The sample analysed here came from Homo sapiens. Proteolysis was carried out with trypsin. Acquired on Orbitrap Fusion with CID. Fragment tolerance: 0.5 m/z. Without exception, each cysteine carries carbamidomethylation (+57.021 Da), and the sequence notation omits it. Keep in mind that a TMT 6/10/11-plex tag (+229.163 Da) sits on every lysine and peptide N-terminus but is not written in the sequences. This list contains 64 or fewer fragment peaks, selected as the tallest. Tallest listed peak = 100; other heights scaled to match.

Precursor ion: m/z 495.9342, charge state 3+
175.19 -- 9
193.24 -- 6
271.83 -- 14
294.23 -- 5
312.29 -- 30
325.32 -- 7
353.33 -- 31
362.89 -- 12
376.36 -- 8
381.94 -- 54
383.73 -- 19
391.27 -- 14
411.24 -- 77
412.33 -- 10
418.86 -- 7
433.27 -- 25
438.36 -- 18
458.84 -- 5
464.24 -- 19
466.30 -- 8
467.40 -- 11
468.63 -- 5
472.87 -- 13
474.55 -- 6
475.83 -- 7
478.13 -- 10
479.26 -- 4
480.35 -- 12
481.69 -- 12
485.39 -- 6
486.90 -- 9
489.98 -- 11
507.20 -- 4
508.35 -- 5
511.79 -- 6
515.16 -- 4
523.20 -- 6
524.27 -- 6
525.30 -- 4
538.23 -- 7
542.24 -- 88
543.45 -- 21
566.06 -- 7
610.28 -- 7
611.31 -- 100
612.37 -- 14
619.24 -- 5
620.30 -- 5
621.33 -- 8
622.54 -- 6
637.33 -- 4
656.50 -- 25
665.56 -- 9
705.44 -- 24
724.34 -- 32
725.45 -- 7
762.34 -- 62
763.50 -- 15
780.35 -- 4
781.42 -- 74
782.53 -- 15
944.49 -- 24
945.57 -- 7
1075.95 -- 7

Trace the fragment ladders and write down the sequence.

Neutral precursor mass: 1484.781 Da, from m/z 495.9342 at charge 3+.

y ions in order from the C-terminus, measured from water plus a proton (19.018):
y1 175.19: +156.17 = R
y2 312.29: +137.10 = H
y3 411.24: +98.95 = V
y4 542.24: +131.00 = M
y5 705.44: +163.20 = Y
y6 762.34: +56.90 = G
The last y ion falls 723.45 short of MH+, which corresponds to possibly H + K(+229.16), after taking off the terminal +229.16

Beginning at a proton (1.007), read the b ions from the N-terminus:
b2 464.24: +463.23 = possibly A + Y, or F + S, or H + P, or M(+15.99) + S, after taking off the terminal +229.16
b3 611.31: +147.07 = F
b4 724.34: +113.03 = L/I
b5 781.42: +57.08 = G
b6 944.49: +163.07 = Y

These singly charged ions give only part of the sequence: {463.23}FLGYMVHR. Mass does not tell L from I, so L stands for either.

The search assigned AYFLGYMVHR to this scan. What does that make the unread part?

463.23 Da is [TMT6plex]-AY, whose residues add up to 463.263.
Total: 1484.780 Da calculated, 1484.781 Da from the precursor.

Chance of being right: 99%
Identified fragments: y1 175.19 | y4^2+ 271.83 | y2-H2O 294.23 | y2 312.29 | y5^2+ 353.33 | b4^2+ 362.89 | y6^2+ 381.94 | b5^2+ 391.27 | y3 411.24 | y3 M+1 412.33 | y7^2+ 438.36 | b2 464.24 | b6^2+ 472.87 | p-H2O^3+ 489.98 | y8^2+ 511.79 | y4-H2O 524.27 | b7^2+ 538.23 | y4 542.24 | b3 611.31 | b3 M+1 612.37 | b9^2+ 656.50 | y5 705.44 | b4 724.34 | b4 M+1 725.45 | y6 762.34 | y6 M+1 763.50 | b5 781.42 | b5 M+1 782.53 | b6 944.49 | b6 M+1 945.57